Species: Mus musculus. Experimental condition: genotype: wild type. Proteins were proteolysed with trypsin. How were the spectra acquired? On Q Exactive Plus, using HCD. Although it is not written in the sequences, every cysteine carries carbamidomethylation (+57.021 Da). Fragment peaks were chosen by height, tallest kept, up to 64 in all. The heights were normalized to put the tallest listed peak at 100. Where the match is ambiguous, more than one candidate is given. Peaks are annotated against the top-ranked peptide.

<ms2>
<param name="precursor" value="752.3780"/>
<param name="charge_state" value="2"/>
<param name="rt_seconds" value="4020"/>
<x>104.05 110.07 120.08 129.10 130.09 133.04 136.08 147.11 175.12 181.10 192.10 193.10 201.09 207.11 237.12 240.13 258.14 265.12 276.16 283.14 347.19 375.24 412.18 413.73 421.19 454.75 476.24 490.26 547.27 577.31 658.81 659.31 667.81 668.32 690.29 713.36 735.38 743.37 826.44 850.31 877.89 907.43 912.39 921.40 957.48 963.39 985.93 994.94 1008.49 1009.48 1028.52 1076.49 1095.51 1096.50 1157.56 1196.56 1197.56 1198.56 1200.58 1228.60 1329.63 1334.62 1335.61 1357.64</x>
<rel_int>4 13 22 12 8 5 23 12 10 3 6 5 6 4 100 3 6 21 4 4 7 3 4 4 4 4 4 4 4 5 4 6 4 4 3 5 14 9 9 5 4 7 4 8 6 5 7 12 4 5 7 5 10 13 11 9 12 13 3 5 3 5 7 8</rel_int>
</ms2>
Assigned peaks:
- imm. M, 104.05
- y1-H2O, 129.10
- y1-NH3, 130.09
- y1, 147.11
- y2-H2O, 258.14
- y3, 347.19
- b7++, 413.73
- y5, 547.27
- b6, 713.36
- precursor-H2O++, 743.37
- b7, 826.44
- b8, 957.48
- b9, 1028.52
- b10, 1157.56
- y11-H2O, 1200.58
- b11, 1228.60
- b12, 1357.64
Peptide: EREAVQLMAEAEK
Posterior probability: 0.98
Runners-up: nothing close
Molecular formula: C62H106N18O23S
Theoretical neutral mass: 1502.7399 Da
Mass error: +1.0 ppm
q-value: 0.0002
Taxon: Mus musculus
Neutral mass: 1502.741 Da
Residues whose order the peaks leave open: E1-Q6
Probably mixed in: TYFSCTSAHTSTGDGTAMVTR, 3+, precursor 751.00. Ions: y1 175.12, b2 265.12, y3 375.24, b3 412.18, y5 577.31, y7 735.38, y9 907.43, y11 1095.51, y12 1196.56